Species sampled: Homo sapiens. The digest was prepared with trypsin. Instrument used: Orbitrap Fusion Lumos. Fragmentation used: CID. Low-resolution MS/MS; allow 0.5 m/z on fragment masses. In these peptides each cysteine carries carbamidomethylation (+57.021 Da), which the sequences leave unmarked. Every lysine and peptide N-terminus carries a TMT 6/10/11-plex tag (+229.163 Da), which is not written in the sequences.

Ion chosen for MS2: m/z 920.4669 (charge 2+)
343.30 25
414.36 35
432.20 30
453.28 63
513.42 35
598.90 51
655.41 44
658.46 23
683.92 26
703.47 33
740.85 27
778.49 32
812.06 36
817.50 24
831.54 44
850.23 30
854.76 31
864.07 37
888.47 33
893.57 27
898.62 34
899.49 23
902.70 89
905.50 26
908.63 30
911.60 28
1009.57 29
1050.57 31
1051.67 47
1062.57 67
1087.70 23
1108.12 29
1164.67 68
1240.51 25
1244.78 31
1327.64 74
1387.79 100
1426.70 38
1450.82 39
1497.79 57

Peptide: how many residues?
Peptide length = 15 residues.

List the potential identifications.
  LAVSCASGSPLDFMR (secure)

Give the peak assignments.
453.28 -> y3 | 778.49 -> y6 | 1009.57 -> y9 | 1240.51 -> y11 | 1327.64 -> y12 | 1426.70 -> y13 | 1497.79 -> y14 | 343.30 -> b1 | 414.36 -> b2 | 513.42 -> b3 | 831.54 -> b6 | 1062.57 -> b9 | 1387.79 -> b12 | 905.50 -> y8-NH3 | 911.60 -> p-H2O 2+

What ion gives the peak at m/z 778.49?
Peak at m/z 778.49, assigned y6: the last 6 residues (PLDFMR), charge 1+.

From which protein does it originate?
Tigger transposable element-derived protein 5 (TIGD5, Q53EQ6), residues 436 to 450.

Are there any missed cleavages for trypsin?
No, none.